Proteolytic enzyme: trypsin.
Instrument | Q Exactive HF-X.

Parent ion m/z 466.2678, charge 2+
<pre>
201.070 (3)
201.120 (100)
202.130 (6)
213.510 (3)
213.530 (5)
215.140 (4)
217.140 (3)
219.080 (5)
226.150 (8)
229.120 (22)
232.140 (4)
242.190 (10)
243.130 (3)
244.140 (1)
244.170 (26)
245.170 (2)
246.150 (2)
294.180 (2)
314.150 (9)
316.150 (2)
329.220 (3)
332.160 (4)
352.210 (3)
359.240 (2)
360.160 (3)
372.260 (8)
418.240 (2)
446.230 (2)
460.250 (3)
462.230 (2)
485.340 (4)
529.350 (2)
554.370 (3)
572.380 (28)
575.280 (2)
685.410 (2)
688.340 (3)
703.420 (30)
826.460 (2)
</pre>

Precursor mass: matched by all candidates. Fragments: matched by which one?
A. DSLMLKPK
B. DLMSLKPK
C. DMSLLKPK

DLMSLKPK (B). Series b and y, matched ions: 4 for A, 8 for B and 3 for C.

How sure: 0.99
Assignments:
y2 +PK	244.170
y3 +K	372.260
y4 +L	485.340
y5 +S	572.380
y6 +M	703.420
y6^2	352.210
b2 +DL	229.120
b3 +M	360.160
y5-H2O	554.370
y6-H2O	685.410
a2	201.120
a3	332.160
internal-MS-H2O	201.070
internal-MS	219.080
internal-SLK	329.220